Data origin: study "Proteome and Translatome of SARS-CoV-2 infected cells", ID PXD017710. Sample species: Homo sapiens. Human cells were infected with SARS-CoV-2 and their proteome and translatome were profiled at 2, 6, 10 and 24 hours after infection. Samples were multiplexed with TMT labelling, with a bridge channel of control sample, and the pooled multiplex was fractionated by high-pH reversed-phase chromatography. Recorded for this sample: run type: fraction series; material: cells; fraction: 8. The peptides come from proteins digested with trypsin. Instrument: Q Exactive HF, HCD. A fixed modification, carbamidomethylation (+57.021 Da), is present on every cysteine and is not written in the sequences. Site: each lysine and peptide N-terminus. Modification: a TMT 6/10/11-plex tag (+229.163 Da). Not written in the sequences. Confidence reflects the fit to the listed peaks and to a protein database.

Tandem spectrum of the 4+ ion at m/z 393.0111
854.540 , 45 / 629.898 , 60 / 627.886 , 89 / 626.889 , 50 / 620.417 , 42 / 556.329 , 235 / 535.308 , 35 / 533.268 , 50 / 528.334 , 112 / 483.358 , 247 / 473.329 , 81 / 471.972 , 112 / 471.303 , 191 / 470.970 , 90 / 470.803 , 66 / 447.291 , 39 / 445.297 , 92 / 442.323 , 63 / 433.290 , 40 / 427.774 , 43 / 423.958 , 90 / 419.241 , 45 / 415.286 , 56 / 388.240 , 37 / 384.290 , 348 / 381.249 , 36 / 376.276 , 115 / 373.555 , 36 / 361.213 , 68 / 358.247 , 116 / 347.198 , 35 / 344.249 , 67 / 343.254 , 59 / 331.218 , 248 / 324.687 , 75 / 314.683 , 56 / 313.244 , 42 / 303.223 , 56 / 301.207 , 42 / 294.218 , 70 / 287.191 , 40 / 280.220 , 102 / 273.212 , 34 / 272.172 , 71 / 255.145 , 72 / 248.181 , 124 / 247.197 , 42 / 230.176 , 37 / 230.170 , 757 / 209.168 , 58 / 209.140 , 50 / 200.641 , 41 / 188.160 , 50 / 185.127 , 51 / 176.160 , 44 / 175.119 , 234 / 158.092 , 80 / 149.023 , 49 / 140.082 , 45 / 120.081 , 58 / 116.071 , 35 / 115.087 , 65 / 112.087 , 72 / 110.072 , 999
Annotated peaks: 175.12: y1 | 272.17: y2 | 854.54: y5 | 427.77: y5^2 | 294.22: b1^2 | 358.25: b2^2 | 470.80: b4^2 | 433.29: b5^3 | 158.09: y1-NH3 | 255.15: y2-NH3 | 112.09: imm. R-NH3 | 230.17: intact tag
Proposed sequence: KQPQKPR 0.90
Matched intensity: 25% | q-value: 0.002 | Source protein: Ribosome quality control complex subunit NEMF (NEMF, O60524) | Taxon: Homo sapiens | Observed mass: 1568.015 Da | Stretches of unproven order: P3-Q4